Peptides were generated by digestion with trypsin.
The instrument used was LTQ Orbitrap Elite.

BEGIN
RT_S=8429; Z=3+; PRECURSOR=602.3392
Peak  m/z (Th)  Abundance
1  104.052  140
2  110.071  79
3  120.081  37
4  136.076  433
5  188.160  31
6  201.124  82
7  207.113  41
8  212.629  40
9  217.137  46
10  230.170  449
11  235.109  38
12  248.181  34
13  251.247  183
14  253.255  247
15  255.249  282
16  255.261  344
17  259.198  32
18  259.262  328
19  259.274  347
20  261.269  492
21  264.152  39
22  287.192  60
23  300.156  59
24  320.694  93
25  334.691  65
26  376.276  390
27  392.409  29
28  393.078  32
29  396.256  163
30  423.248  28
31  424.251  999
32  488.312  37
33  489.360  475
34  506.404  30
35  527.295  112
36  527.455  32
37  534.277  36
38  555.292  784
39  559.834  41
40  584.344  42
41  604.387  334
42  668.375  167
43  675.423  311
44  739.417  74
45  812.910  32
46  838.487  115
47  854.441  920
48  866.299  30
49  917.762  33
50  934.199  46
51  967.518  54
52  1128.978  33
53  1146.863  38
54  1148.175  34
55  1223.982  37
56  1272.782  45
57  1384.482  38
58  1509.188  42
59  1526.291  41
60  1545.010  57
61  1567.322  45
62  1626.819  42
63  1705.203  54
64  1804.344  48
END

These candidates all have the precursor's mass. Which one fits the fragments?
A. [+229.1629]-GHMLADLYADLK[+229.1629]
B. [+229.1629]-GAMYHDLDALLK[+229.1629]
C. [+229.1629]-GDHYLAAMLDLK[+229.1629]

Pick A, [+229.1629]-GHMLADLYADLK[+229.1629].

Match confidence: very high, 99%
Fragment matches:
ion	m/z
y1	376.276
y2	489.360
y3	604.387
y4	675.423
y5	838.487
b1	287.192
b2	424.251
b2²⁺	212.629
b3	555.292
b4	668.375
b4²⁺	334.691
b5	739.417
b6	854.441
b7	967.518
a1	259.198
a2	396.256
a3	527.295
int(YA-CO)	207.113
int(YA)	235.109
int(LAD)	300.156
imm(M)	104.052
imm(H)	110.071
imm(Y)	136.076
intact tag	230.170